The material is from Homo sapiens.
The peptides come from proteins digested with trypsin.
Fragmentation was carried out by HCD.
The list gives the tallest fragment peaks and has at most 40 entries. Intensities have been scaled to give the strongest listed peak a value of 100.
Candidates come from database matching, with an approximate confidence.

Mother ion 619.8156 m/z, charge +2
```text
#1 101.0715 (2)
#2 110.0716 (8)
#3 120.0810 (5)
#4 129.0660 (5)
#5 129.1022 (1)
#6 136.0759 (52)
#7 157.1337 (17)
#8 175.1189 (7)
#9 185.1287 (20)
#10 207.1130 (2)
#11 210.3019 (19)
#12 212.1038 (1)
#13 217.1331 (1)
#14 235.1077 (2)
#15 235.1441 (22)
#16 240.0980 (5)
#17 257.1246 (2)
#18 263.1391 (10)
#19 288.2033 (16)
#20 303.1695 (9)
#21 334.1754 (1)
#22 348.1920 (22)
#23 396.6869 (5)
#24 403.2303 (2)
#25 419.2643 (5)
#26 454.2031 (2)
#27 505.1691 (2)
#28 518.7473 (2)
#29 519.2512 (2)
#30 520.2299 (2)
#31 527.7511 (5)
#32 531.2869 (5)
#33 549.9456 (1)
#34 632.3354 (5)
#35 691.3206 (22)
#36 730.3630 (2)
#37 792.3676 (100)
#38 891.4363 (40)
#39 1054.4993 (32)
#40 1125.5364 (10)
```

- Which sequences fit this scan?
  LAYVTC(+57.02)QDLR
Est. probability: 99%

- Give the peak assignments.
    101.0715 imm. Q
  136.0759 imm. Y
  157.1337 a2
  175.1189 y1
  185.1287 b2
  207.1130 int(AY-28)
  235.1077 int(AY)
  235.1441 int(YV-28)
  263.1391 int(YV)
  288.2033 y2
  334.1754 int(AYV)
  348.1920 b3
  396.6869 y6^2
  403.2303 y3
  505.1691 int(TC(+57.02)QD)
  518.7473 y8-18^2
  519.2512 y8-18^2 13C
  527.7511 y8^2
  531.2869 y4
  691.3206 y5
  792.3676 y6
  891.4363 y7
  1054.4993 y8
  1125.5364 y9

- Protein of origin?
  Transcription factor E2F1 (E2F1, Q01094), residues 243 to 252.